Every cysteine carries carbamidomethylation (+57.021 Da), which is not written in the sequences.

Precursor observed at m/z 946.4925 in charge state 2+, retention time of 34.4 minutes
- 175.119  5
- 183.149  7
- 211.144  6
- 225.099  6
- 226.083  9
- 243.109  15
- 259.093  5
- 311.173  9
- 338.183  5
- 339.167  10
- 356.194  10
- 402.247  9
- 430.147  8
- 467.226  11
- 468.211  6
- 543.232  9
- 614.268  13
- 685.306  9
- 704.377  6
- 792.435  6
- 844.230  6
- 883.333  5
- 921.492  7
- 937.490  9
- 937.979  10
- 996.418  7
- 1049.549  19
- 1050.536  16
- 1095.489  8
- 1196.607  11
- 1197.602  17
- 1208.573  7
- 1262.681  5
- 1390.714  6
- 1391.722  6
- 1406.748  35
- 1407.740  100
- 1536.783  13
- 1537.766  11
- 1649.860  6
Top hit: QNLEPLFEQYINDLR
P(correct): 0.98
Other possibilities: none found
Chemical formula: C85H130N22O27; Theoretical neutral mass: 1890.9476 Da; Precursor mass error: +12.1 ppm; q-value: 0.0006; Observed mass: 1890.970 Da; Order taken from the database: Q1-N2, P5-L6, Q9-L14
Fragment ions:
175.119,y1
183.149,PL-CO internal
211.144,PL internal
225.099,b2-H2O
226.083,b2-NH3
243.109,b2
338.183,b3-H2O
339.167,b3-NH3
356.194,b3
467.226,b4-H2O
468.211,b4-NH3
704.377,y11 2+
921.492,y7
937.490,p-H2O 2+
937.979,p-NH3 2+
1050.536,y8
1197.602,y9
1390.714,y11-NH3
1391.722,y11-NH3 13C
1407.740,y11
1536.783,y12
1649.860,y13

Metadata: The specimen is from Sus scrofa domesticus. Porcine IPEC-J2 cells overexpressing Flag-tagged BIRC6-236aa were infected with the virus. Lysates were immunoprecipitated with anti-Flag or control IgG in two replicates to identify interacting proteins, and one run analysed BIRC6-236aa peptides. Sample conditions: strain: IPEC-J2; material: cells; genotype: overexpression of Flag-BIRC6-236aa; treatment: TGEV infection; dose: 1 MOI; time: 12 h after infection; extract: anti-Flag immunoprecipitate. Peptides were generated by digestion with trypsin. Peptides were fragmented with HCD and the spectra were recorded on Orbitrap Fusion Lumos.